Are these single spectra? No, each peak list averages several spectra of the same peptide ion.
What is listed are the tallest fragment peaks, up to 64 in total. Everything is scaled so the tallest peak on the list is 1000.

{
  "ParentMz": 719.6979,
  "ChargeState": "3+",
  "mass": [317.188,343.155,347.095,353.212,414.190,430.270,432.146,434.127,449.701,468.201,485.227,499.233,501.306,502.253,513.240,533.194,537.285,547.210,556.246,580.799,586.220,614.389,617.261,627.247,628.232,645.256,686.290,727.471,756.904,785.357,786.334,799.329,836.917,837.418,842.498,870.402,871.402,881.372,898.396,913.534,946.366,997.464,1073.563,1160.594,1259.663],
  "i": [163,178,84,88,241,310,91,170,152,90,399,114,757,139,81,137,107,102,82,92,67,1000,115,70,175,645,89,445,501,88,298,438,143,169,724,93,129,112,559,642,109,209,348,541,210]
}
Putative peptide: NVEAAC(cam)PGVVSC(cam)ADILALAAR 0.99
Elemental formula: C90H153N27O30S2 | Theoretical neutral mass: 2156.0718 Da | Explained intensity: 86% | Bonds covered: 15 of 20
Marked peaks:
mz,ion
317.188,y3
343.155,b3
347.095,internal-C(cam)AD
353.212,internal-PGVV
414.190,b4
430.270,y4
432.146,internal-EAAC(cam)
434.127,internal-SC(cam)AD
468.201,b5-NH3
485.227,b5
501.306,y5
537.285,y10^2+
580.799,y11^2+
614.389,y6
617.261,a6
627.247,b6-H2O
628.232,b6-NH3
645.256,b6
727.471,y7
756.904,y15^2+
799.329,b8
836.917,y16^2+
837.418,y16^2+ 13C
842.498,y8
870.402,a9
881.372,b9-NH3
898.396,b9
913.534,y9
997.464,b10
1073.563,y10
1160.594,y11
1259.663,y12

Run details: The biological source of the sample is Zea mays. Acquired with CID fragmentation.